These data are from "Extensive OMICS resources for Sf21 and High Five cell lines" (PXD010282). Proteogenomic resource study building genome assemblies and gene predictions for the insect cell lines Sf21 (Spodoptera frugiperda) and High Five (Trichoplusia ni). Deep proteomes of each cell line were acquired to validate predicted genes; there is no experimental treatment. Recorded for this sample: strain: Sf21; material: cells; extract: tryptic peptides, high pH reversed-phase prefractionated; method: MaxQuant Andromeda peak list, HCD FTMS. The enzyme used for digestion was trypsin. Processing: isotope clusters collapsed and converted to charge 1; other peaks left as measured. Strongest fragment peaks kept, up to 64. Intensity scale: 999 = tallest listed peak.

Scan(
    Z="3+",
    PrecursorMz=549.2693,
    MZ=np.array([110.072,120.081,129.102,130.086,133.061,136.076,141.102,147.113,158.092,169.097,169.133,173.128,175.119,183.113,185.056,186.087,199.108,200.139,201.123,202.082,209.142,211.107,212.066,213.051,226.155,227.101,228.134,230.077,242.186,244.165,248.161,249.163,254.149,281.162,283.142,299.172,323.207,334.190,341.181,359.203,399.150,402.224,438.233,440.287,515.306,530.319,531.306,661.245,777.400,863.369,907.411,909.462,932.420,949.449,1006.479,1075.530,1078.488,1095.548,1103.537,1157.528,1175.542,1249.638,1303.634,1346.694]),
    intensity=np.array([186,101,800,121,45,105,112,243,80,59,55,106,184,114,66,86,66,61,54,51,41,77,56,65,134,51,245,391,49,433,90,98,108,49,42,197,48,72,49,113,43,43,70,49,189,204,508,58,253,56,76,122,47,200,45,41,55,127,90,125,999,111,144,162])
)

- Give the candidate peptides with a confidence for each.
  DNLKPEGDFDRPSR
Assignment confidence: confident, 99%

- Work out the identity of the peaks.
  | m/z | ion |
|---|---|
| 175.119 | y1+ +R |
| 359.203 | y3+ +PS |
| 515.306 | y4+ +R |
| 777.400 | y6+ +FD |
| 949.449 | y8+ +GD |
| 1078.488 | y9+ +E |
| 1175.542 | y10+ +P |
| 1303.634 | y11+ +K |
| 230.077 | b2+ +DN |
| 158.092 | y1-NH3+ |
| 932.420 | y8-NH3+ |
| 1157.528 | y10-H2O+ |
| 212.066 | b2-H2O+ |
| 213.051 | b2-NH3+ |
| 202.082 | a2+ |
| 399.150 | internal PEGD |
| 661.245 | internal PEGDFD |
| 120.081 | imm F |

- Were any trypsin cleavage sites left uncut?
  No.

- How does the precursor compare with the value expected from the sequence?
  From the calculated m/z, 549.2691, an error of +0.3 ppm follows.

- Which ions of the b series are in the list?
  b2.

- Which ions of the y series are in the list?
  y1, y3, y4, y6, y8, y9, y10 and y11.